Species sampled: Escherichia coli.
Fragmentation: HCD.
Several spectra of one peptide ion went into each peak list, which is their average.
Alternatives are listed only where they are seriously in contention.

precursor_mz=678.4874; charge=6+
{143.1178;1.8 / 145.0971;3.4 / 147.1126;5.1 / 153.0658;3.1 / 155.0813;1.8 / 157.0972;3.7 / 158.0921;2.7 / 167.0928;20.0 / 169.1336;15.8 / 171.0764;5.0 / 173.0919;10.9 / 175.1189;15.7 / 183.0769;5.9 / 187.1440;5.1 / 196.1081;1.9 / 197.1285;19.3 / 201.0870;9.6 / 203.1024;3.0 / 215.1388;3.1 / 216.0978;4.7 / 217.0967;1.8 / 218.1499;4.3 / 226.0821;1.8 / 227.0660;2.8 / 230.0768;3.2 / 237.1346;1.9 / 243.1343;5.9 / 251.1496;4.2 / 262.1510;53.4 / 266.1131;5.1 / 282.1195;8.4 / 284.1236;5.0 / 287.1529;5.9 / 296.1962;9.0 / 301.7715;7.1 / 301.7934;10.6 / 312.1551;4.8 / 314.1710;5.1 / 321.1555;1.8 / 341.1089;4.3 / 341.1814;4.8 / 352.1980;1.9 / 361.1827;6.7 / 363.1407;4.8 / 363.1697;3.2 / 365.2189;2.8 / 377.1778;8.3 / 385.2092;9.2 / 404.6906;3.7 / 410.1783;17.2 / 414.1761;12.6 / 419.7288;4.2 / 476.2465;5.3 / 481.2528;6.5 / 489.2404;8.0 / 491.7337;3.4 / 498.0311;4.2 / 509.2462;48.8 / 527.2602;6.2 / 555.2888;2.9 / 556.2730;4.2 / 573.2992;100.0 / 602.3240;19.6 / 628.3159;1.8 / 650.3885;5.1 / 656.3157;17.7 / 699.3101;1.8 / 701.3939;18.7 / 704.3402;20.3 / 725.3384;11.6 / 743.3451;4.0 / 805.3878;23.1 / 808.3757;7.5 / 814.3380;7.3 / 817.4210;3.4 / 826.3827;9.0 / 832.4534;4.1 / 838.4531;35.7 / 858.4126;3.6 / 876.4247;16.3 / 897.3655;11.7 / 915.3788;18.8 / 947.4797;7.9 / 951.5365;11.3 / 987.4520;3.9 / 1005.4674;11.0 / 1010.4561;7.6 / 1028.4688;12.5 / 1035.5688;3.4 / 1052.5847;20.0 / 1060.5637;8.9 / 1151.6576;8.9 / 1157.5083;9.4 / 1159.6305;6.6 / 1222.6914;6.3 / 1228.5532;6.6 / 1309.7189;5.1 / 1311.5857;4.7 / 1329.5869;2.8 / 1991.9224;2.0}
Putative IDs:
1. LEALN[Deamidated]AMGEGN[Deamidated]MVGFLDIRFEHIGDDTLEATMPVDSR [90%]
PTMs: deamidation on N5 and deamidation on N11
Molecular formula: C174H273N45O61S3
Monoisotopic mass: 4064.8806 Da
Bonds covered: 12 of 36
Residues the ladder does not order: L1-E2, L4-G10, N11-L28
Annotation:
175.1189	y1
262.1510	y2
377.1778	y3
476.2465	y4
573.2992	y5
287.1529	y5²⁺
704.3402	y6
805.3878	y7
876.4247	y8
1005.4674	y9
243.1343	b2
314.1710	b3
987.4520	b10
158.0921	y1-NH3
555.2888	y5-H2O
556.2730	y5-NH3
858.4126	y8-H2O
215.1388	a2
312.1551	int. PVD
414.1761	int. FEH
527.2602	int. FEHI